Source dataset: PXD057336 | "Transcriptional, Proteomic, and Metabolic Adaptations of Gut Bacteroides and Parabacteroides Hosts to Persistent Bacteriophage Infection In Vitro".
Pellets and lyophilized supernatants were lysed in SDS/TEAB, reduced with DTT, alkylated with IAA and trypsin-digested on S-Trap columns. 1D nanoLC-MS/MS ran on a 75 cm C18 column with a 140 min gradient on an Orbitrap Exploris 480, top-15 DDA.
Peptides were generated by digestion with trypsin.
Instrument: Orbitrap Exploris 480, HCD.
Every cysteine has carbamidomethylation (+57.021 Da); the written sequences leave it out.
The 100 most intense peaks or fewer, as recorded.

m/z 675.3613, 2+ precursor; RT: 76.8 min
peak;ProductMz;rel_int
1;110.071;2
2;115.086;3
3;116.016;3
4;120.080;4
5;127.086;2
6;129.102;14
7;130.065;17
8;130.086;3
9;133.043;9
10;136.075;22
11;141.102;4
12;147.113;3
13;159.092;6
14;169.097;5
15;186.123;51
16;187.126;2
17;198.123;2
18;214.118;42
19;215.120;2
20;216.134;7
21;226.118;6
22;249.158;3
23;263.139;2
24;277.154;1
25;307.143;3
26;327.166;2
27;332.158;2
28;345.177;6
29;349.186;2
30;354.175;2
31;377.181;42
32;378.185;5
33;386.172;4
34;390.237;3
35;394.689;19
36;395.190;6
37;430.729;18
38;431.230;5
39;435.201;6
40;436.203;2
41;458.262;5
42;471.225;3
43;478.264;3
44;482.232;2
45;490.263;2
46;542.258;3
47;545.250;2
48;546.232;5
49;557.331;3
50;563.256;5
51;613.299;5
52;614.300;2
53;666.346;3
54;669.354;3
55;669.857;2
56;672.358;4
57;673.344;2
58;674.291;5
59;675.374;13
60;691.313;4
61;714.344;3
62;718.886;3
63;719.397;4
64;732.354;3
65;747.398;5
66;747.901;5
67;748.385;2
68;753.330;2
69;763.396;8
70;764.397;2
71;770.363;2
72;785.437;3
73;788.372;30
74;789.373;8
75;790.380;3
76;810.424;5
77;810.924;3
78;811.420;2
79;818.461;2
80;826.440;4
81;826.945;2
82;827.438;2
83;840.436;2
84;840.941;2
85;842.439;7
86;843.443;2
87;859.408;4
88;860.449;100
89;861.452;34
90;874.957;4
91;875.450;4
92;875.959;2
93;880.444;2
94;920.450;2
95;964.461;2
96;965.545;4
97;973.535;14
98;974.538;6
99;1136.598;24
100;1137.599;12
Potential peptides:
  NVYLPPFEAATK (almost certain, 99%)
Formula: C64H96N14O18
Theoretical neutral mass: 1348.7027 Da
Explained intensity: 61%
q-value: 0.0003
Interpreted peaks: y8 860.449, a2 186.123, b3 377.181, b2 214.118, y8 13C 861.452, y10 1136.598, immonium Y 136.075, y8++ 430.729, y1-H2O 129.102, y9 973.535, y10 13C 1137.599, y7 763.396, y8-H2O 842.439, y9 13C 974.538, b3 13C 378.185, int(PPFEAA) 613.299, y8++ 13C 431.230, immonium F 120.080, int(YL-CO) 249.158, y1 147.113, int(PPFE) 471.225, int(PPFEA) 542.258, y9-H2O++ 478.264, y4 390.237, y6 666.346, y1-NH3 130.086, int(PPFEAA) 13C 614.300, a3 349.186, a2 13C 187.126, y7 13C 764.397, b4 490.263, y8-H2O 13C 843.443, b2 13C 215.120, int(VY) 263.139, int(YL) 277.154
Probable co-eluting peptide: SKEIVDISGLTHGVGWCAPQQGACK (4+), giving b2 216.134, y2 307.143, b3 345.177, y4 435.201, b4 458.262, b5 557.331, y5 563.256, b6 672.358, y6 691.313, b7 785.437, y7 788.372, y8 859.408